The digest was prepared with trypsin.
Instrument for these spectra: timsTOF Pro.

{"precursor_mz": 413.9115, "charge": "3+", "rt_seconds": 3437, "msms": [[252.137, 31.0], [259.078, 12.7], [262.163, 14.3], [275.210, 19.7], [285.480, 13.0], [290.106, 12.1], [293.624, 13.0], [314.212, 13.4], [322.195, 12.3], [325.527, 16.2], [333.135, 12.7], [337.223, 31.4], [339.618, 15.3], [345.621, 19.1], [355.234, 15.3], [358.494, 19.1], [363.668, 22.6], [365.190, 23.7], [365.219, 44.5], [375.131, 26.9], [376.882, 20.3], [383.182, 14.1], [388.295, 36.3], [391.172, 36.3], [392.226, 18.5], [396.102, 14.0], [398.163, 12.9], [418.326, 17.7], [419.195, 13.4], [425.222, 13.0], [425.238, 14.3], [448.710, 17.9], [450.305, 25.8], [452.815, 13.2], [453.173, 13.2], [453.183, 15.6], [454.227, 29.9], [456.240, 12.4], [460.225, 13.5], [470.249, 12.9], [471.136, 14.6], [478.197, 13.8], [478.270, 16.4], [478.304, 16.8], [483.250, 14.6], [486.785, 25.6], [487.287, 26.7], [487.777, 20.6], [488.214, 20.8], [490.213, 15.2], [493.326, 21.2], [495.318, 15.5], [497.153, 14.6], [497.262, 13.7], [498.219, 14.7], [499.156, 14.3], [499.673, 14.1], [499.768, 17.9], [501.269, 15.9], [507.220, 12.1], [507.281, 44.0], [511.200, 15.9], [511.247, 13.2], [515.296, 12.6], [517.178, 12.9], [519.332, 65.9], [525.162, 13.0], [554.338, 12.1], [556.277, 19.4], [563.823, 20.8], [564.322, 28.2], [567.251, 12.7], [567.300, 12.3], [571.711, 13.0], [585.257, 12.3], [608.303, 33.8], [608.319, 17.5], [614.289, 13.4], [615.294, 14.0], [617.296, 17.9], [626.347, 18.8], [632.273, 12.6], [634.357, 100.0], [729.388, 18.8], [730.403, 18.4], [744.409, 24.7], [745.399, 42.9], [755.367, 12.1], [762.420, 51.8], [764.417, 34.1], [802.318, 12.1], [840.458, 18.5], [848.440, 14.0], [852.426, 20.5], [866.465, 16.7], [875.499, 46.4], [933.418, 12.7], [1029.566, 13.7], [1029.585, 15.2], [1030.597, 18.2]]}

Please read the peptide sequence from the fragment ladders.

Precursor m/z 413.9115 at 3+ works out to 1238.713 Da neutral mass.

With water plus a proton (19.018) as the starting point, the y ladder from the C-terminus reads:
y2 275.210: +256.192 = tentatively K + K
y3 388.295: +113.085 = L/I
y4 519.332: +131.037 = M
y5 634.357: +115.025 = D
y6 762.420: +128.063 = Q
y7 875.499: +113.079 = L/I
y9 1029.585: +154.086 = a gap that could be G + P
Last y -> MH+ (whole peptide): 210.13 = a gap that could be L/I + P

b ions read from the N-terminal end; the starting point is a proton (1.007):
b? 365.219: +364.212 = a stretch of undetermined residues
b? 478.304: +113.085 = L/I
b? 852.426: +374.122 = a stretch of undetermined residues
Interval from the last b ion to the full peptide (MH+ less H2O): 369.28 = a stretch of undetermined residues

These steps get as far as [210.13 Da][154.086 Da]LQDML[256.192 Da], leaving the gaps open. L is written for L/I.

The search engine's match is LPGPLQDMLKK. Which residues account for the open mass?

LP weighs 210.137, for the gap of 210.13.
GP weighs 154.074, for the gap of 154.086.
KK weighs 256.190, for the gap of 256.192.
Peptide mass: 1238.706 Da (calculated).

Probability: 0.99
Peak annotations:
252.137  int. PGP
275.210  y(2)
337.223  a(4)
365.219  b(4)
388.295  y(3)
478.270  y(8)-NH3++
478.304  b(5)
486.785  y(8)++
487.287  y(8)++ isotope
515.296  y(9)++
519.332  y(4)
563.823  y(10)++
564.322  y(10)++ isotope
608.303  int. PGPLQD
634.357  y(5)
744.409  y(6)-H2O
745.399  y(6)-NH3
762.420  y(6)
852.426  b(8)
875.499  y(7)
1029.585  y(9)